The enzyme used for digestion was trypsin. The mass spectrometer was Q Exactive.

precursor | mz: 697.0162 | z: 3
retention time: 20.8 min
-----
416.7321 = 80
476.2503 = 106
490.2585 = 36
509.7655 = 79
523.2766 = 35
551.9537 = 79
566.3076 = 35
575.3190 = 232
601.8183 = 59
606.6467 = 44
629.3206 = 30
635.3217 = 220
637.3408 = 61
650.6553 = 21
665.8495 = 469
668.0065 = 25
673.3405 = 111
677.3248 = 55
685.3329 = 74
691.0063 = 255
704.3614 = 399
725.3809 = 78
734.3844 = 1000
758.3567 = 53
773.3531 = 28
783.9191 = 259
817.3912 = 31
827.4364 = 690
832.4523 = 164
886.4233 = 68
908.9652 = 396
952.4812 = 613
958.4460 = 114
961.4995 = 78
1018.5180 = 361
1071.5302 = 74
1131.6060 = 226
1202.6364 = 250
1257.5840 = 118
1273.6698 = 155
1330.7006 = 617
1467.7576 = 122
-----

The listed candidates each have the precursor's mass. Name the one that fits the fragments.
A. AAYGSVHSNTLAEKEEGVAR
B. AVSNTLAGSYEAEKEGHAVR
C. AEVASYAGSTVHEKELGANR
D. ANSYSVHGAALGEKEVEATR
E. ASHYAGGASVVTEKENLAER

(D)
The number of matched b and y ions is 3 for A, 0 for B, 0 for C, 25 for D and 0 for E.

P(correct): 99%
Assigned peaks: 734.3844 [y14^2]; 827.4364 [y16^2]; 1330.7006 [y13]; 952.4812 [y18^2]; 665.8495 [y13^2]; 704.3614 [y6]; 908.9652 [y17^2]; 1018.5180 [y9]; 783.9191 [y15^2]; 691.0063 [prec-H2O^3]; 1202.6364 [y11]; 575.3190 [y5]; 1131.6060 [y10]; 635.3217 [y18^3]; 832.4523 [y7]; 1273.6698 [y12]; 1467.7576 [y14]; 1257.5840 [b13]; 958.4460 [b10]; 673.3405 [y19^3]; 476.2503 [y4]; 416.7321 [y7^2]; 509.7655 [y9^2]; 961.4995 [y8]; 725.3809 [y14-H2O^2]; 1071.5302 [b11]; 637.3408 [y12^2]; 601.8183 [y11^2]; 566.3076 [y10^2]